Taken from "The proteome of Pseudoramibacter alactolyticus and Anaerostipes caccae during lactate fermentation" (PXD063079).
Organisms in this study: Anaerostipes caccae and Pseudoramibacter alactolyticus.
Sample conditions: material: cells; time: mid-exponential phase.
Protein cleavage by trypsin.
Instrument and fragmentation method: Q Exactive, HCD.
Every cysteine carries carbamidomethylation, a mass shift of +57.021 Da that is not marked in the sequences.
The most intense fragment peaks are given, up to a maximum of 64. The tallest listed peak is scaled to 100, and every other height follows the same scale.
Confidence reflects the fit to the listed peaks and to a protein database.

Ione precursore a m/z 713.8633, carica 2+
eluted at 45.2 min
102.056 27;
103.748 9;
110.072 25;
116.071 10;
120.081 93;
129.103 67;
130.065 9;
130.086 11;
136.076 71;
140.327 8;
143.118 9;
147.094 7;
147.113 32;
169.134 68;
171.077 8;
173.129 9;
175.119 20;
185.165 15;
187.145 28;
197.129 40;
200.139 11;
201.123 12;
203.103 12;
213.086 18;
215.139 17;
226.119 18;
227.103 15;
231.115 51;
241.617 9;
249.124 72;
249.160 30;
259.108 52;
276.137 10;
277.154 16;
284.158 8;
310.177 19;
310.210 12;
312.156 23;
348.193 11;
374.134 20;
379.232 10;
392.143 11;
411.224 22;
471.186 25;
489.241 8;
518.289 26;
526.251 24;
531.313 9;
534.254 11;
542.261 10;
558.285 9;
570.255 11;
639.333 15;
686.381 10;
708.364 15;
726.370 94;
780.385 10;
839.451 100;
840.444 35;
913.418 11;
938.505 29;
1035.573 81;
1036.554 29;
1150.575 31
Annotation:
| m/z | ion |
|---|---|
| 839.451 | y7 |
| 726.370 | y6 |
| 120.081 | immonium F |
| 1035.573 | y9 |
| 249.124 | a2 |
| 136.076 | immonium Y |
| 169.134 | internal-PV-CO |
| 129.103 | y1-H2O |
| 259.108 | b2-H2O |
| 197.129 | internal-PV |
| 147.113 | y1 |
| 102.056 | a1 |
| 518.289 | y9(2+) |
| 471.186 | b4-H2O |
| 526.251 | y4 |
| 312.156 | internal-DPV |
| 411.224 | y3 |
| 374.134 | b3-H2O |
| 310.177 | y2 |
| 213.086 | internal-DP |
| 708.364 | y6-H2O |
| 639.333 | y5 |
| 201.123 | internal-IS |
| 392.143 | b3 |
| 570.255 | b5-H2O |
| 130.086 | y1-NH3 |
| 173.129 | internal-IS-CO |
Sequence: EFDPVISLDTYK
Confidence in the match: 0.99
Could also be: -
Modifications: none | Chemical formula: C66H99N13O22 | Theoretical neutral mass: 1425.7028 Da | Error: +6.5 ppm | Backbone bonds with an ion: 8 of 11 | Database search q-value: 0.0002 | Protein match: Dihydropteroate synthase (folP, B0MBL7) | Species: Anaerostipes caccae | Residues whose order the peaks leave open: E1-D3, P4-V5